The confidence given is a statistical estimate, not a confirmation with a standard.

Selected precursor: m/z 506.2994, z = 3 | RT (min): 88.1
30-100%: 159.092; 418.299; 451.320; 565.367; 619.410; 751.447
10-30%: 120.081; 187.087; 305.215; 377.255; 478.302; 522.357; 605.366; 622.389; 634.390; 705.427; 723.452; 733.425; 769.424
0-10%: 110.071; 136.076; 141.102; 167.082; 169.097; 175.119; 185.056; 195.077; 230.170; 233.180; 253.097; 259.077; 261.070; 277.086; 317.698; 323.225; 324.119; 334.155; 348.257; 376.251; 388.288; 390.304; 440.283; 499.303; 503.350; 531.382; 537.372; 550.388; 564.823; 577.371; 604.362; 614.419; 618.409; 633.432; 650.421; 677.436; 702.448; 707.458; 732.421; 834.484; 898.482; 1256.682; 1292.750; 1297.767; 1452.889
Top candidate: (+304.21)-LFWM(+15.99)PAK(+304.21)
Estimated confidence: 99%
Chemical formula: C61[13C]14H115N11[15N]4O15S
Monoisotopic mass: 1515.8769 Da
Precursor mass error: -0.3 ppm
Intensity explained: 66%
Bond coverage: 6 of 6
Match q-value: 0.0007
Observed mass: 1515.876 Da
Residues the ladder does not order: none
Identified fragments: 120.081 [imm F] | 141.102 [internal-PA-CO] | 159.092 [imm W] | 169.097 [internal-PA] | 305.215 [whole tag] | 334.155 [internal-FW] | 390.304 [a1] | 418.299 [b1] | 451.320 [y1] | 522.357 [y2] | 537.372 [a2] | 565.367 [b2] | 619.410 [y3] | 702.448 [y4-CH4SO] | 723.452 [a3] | 751.447 [b3] | 834.484 [b4-CH4SO] | 898.482 [b4]

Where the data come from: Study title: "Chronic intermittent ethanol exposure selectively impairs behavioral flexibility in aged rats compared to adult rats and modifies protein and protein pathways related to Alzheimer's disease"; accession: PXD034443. Source organism: Rattus norvegicus. Conditions of this sample: material: hippocampus; time: young adult (8 weeks old at start); tmt mix: ethanol gavage and water gavage rats; fraction: 2. Proteins were subjected to digestion with trypsin. Instrument for these spectra: Q Exactive HF.